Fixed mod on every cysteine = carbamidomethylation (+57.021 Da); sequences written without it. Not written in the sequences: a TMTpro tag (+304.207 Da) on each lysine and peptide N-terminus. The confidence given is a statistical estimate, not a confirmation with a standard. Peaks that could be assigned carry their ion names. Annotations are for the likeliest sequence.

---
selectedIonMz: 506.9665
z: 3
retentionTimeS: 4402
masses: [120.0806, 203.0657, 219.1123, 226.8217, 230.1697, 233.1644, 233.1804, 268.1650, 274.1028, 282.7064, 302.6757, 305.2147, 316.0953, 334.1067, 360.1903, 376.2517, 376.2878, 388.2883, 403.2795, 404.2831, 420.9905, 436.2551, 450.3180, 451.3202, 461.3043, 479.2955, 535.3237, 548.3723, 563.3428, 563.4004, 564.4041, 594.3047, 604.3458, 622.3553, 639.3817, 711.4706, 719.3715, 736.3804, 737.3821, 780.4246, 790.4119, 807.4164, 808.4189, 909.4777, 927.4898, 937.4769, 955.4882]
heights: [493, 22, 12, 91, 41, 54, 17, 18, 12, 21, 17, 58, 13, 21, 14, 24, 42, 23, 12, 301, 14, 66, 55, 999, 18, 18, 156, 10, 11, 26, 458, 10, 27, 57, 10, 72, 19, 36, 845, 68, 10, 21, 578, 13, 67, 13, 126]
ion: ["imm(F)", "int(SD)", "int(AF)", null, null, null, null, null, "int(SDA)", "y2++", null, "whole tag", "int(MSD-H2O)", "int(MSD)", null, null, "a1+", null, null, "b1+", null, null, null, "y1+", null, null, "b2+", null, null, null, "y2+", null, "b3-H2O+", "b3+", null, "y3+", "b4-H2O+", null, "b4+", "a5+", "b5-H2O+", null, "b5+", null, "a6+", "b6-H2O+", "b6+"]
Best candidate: VMSDAFIK
Confidence: 0.99
Mods: only the fixed ones
Chemical formula: C57[13C]14H117N11[15N]4O18S
Calculated monoisotopic mass: 1517.8773 Da
Share of listed intensity explained: 88%
Bond coverage: 7 of 7
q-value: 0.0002
Neutral mass: 1517.878 Da
Order not shown by the fragments: none

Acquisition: Protease: trypsin. Mass spectrometer used: Orbitrap Fusion Lumos.